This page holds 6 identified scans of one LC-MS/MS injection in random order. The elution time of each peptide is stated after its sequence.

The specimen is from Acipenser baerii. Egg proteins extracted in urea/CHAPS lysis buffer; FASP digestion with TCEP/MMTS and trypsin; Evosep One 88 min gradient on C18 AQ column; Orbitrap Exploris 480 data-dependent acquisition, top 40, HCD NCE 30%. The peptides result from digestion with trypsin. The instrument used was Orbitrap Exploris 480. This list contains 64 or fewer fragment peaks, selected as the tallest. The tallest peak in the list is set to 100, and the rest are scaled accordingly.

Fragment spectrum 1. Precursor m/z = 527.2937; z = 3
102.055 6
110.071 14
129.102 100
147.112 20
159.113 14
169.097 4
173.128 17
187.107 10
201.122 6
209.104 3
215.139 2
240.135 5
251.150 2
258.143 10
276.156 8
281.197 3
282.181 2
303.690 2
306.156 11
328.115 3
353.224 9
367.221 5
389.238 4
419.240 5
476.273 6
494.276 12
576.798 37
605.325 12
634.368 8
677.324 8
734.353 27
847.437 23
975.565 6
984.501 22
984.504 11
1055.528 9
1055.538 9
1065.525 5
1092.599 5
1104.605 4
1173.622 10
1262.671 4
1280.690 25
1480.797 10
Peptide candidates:
* VSLKPAHIEESLEK (confidence 99%)
Fragment assignments:
y1-H2O	129.10
y10 2+	576.80
y6	734.35
y11	1280.69
y7	847.44
y8	984.50
y1	147.11
int. SL-CO	173.13
a2	159.11
imm H	110.07
int. PAH	306.16
b2	187.11
y13	1480.80
b11-H2O	1173.62
y2-H2O	258.14
y9	1055.54
int. PAHIEE	677.32
y2	276.16
y4	476.27
imm E	102.06
b9	975.57
int. SL	201.12
b7 2+	367.22
int. PAHI	419.24
b10	1104.61
y11-H2O	1262.67
y3	389.24
b2-H2O	169.10
int. AH	209.10
b3-H2O	282.18
int. HI	251.15
Retention time: 25.6 min

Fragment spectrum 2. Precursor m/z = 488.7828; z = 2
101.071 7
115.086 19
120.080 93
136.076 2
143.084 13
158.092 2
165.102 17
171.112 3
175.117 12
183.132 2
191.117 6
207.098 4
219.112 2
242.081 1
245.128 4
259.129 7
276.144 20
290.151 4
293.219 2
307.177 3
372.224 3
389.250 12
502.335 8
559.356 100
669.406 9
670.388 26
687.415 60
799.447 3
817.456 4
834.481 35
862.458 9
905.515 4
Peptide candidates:
* AAFQGLLTR (confidence 99%)
Fragment assignments:
y5	559.36
imm F	120.08
y6	687.42
y7	834.48
y6-NH3	670.39
a2	115.09
b2	143.08
y1	175.12
y3	389.25
y6-H2O	669.41
y4	502.34
imm Q	101.07
int. AF-CO	191.12
y8	905.52
y7-NH3	817.46
b3	290.15
int. GL	171.11
y3-NH3	372.22
int. AF	219.11
y1-NH3	158.09
Retention time: 46.5 min

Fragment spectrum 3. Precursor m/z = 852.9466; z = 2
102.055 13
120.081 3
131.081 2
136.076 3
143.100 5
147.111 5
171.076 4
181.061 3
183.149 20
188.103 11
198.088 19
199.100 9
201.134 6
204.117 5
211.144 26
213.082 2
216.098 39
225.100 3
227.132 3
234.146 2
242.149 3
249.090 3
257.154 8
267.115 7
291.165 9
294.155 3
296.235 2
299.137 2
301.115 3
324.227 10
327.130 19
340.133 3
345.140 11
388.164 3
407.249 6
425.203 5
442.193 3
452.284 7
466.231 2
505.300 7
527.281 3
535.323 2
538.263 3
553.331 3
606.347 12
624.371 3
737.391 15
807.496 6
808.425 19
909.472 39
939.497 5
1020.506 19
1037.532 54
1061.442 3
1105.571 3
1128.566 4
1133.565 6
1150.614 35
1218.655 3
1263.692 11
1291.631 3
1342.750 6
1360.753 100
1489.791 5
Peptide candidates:
* NTEPLIQTAMTTLGSK (confidence 99%)
Fragment assignments:
y13	1360.75
y10	1037.53
y9	909.47
b2	216.10
y11	1150.61
int. PL	211.14
int. PL-CO	183.15
y8	808.43
b3-H2O	327.13
y10-NH3	1020.51
b2-H2O	198.09
y7	737.39
imm E	102.06
y6	606.35
a2	188.10
y12	1263.69
b3	345.14
int. PLI	324.23
y3	291.17
int. PLIQ	452.28
y5	505.30
y13-H2O	1342.75
y14	1489.79
y1	147.11
int. PLIQTA	624.37
b4	442.19
int. PLIQT	553.33
int. IQ	242.15
y2	234.15
Retention time: 67.4 min

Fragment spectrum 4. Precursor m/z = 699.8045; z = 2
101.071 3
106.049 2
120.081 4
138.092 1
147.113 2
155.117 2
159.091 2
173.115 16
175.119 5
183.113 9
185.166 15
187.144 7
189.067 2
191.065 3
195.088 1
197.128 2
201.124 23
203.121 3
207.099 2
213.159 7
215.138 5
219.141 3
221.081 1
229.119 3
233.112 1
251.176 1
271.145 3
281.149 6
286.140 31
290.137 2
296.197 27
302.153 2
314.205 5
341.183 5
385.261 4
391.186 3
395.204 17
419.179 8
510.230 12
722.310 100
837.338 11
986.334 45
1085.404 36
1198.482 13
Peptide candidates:
* VTIVC(mmts)DPDDYGR (confidence 99%)
Fragment assignments:
y6	722.31
y8	986.33
y9	1085.40
b3-H2O	296.20
b2	201.12
y3	395.20
int. IV-CO	185.17
y10	1198.48
y4	510.23
y7	837.34
b2-H2O	183.11
int. IV	213.16
int. TI-CO	187.14
int. TI	215.14
b3	314.21
y1	175.12
int. TI-H2O	197.13
Retention time: 52.1 min

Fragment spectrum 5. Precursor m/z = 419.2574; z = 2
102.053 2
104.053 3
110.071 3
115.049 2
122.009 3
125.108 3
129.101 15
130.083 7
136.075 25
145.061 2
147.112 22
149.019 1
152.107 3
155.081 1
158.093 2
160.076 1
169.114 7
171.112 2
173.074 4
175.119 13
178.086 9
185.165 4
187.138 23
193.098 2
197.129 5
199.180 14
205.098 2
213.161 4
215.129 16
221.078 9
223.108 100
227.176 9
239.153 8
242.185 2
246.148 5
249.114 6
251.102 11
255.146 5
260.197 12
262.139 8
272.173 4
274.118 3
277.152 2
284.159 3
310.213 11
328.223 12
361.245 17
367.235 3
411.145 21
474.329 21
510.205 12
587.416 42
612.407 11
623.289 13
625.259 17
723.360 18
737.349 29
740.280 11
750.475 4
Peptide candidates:
* SYILTIK (confidence 99%)
Fragment assignments:
a2	223.11
y5	587.42
imm Y	136.08
y1	147.11
y4	474.33
y3	361.25
y1-H2O	129.10
int. IL-CO	199.18
y2	260.20
int. ILT	328.22
b2	251.10
int. ILT-H2O	310.21
int. IL	227.18
y6	750.48
y2-H2O	242.19
Retention time: 41.6 min

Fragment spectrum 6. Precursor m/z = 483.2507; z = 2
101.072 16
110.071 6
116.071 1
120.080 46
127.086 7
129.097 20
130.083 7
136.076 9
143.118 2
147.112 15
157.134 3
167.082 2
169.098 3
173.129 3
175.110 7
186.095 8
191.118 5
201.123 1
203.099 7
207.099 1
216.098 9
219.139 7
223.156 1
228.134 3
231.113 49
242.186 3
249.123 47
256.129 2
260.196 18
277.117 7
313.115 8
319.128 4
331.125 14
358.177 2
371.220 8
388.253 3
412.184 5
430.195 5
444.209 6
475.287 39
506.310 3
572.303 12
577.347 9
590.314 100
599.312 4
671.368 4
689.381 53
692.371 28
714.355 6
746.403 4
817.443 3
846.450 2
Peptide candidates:
* EFVDSQLK (confidence 99%)
Fragment assignments:
y5	590.31
y6	689.38
a2	249.12
imm F	120.08
y4	475.29
y2	260.20
imm Q	101.07
y1	147.11
int. DSQ	331.13
y5-H2O	572.30
int. SQ	216.10
int. DSQ-H2O	313.12
b2	277.12
int. DSQL	444.21
int. VDSQ	430.20
y6-H2O	671.37
y3	388.25
y2-H2O	242.19
b3-H2O	358.18
Retention time: 25.8 min